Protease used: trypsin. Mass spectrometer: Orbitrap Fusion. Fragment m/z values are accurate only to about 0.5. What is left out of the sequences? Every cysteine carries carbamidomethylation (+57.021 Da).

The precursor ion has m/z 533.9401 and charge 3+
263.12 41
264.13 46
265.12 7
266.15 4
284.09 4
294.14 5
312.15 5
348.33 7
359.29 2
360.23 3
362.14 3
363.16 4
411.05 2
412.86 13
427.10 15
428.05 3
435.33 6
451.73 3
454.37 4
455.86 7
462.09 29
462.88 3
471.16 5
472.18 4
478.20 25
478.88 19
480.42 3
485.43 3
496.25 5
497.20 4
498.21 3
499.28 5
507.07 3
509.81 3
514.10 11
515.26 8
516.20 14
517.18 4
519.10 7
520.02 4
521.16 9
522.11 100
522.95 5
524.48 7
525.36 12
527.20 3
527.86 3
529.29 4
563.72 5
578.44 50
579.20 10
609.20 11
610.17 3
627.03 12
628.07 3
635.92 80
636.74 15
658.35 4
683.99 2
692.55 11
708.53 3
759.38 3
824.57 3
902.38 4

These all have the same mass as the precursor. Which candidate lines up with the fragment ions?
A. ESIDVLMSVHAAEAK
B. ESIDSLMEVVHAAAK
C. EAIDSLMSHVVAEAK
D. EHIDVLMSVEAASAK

B (ESIDSLMEVVHAAAK). b and y ions matched: 6 for A, 9 for B, 3 for C and 1 for D.

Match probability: 99%
Marked peaks:
348.33 y7++
360.23 y4
412.86 y8++
427.10 b4-H2O
428.05 b4-H2O M+1
462.09 y13+++
478.20 y9++
514.10 b5-H2O
578.44 y11++
627.03 y12-H2O++
635.92 y12++
692.55 y13++
824.57 y8